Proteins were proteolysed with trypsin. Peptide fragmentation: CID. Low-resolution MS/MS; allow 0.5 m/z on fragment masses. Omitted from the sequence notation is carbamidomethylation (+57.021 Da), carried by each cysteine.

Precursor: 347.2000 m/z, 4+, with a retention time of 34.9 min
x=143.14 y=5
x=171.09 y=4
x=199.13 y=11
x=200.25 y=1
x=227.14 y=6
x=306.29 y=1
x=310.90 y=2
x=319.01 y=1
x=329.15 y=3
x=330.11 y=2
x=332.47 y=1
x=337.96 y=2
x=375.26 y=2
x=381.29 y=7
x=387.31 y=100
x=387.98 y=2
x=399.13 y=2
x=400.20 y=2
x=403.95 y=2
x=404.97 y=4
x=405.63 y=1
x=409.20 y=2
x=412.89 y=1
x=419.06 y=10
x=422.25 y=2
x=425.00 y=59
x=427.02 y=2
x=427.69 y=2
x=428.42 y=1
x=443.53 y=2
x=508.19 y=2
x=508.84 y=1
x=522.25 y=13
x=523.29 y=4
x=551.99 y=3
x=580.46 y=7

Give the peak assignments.
a2+ 199.13
b2+ 227.14
y10+++ 387.31
y11-H2O+++ 419.06
y11+++ 425.00
y8++ 508.19
y9++ 551.99
y10++ 580.46

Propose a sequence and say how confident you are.
ILGSEHEVVFKK, confident, 99%

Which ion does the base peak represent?
m/z 387.31 = y10+++; the last 10 residues (GSEHEVVFKK), charge 3+.